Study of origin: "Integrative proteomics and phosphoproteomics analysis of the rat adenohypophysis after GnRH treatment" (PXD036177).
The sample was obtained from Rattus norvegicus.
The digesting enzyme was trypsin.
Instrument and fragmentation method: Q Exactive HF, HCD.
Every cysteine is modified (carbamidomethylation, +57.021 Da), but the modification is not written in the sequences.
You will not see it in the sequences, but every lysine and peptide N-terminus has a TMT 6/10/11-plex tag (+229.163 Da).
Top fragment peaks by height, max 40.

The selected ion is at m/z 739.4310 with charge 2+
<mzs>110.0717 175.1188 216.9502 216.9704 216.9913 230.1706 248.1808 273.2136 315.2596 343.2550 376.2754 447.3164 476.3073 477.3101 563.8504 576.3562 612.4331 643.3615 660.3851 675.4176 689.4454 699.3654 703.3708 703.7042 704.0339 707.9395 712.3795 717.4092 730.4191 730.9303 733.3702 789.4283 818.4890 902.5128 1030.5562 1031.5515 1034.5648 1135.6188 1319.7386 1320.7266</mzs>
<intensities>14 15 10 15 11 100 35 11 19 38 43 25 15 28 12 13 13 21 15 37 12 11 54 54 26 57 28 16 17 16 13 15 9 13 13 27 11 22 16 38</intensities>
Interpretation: LTSEEIEAK
How sure: 0.99
Competing matches: none in contention
Modified residues: only the fixed ones; Monoisotopic mass: 1476.8441 Da; Bonds covered: 7 of 8; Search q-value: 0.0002; Protein: Cullin-5 (Cul5, Q9JJ31); Precursor neutral mass: 1476.847 Da
Fragment annotation:
- cleaved tag, 230.17
- a1+, 315.26
- b1+, 343.26
- y1+, 376.28
- y2+, 447.32
- y3+, 576.36
- b4+, 660.39
- y4+, 689.45
- prec-H2O++, 730.42
- prec-NH3++, 730.93
- b5+, 789.43
- y5+, 818.49
- b6+, 902.51
- b7+, 1031.55
- y7+, 1034.56
- y8+, 1135.62